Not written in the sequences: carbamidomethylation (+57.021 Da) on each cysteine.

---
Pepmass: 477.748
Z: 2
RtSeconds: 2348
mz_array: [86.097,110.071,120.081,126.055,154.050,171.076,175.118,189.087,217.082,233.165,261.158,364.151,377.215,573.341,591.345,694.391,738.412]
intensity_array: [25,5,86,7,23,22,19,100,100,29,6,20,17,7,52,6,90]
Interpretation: SEFLTTTR
Estimated probability: 99%
PTMs: none; Explained intensity: 90%; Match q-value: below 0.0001; Residues whose order the peaks leave open: S1-E2, L4-T5
Marked peaks: 189.087: a2 | 217.082: b2 | 738.412: y6 | 120.081: immonium F | 591.345: y5 | 233.165: int(FL-28) | 86.097: immonium L/I | 364.151: b3 | 175.118: y1 | 377.215: y3 | 573.341: y5-18 | 261.158: int(FL)

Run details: Sample source (organism): Microbacterium sp. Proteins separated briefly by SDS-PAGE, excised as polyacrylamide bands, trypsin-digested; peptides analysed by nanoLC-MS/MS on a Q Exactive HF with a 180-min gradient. The sample: strain: Viu2A. Peptides were produced with trypsin as the protease. Spectrometer: Q Exactive HF.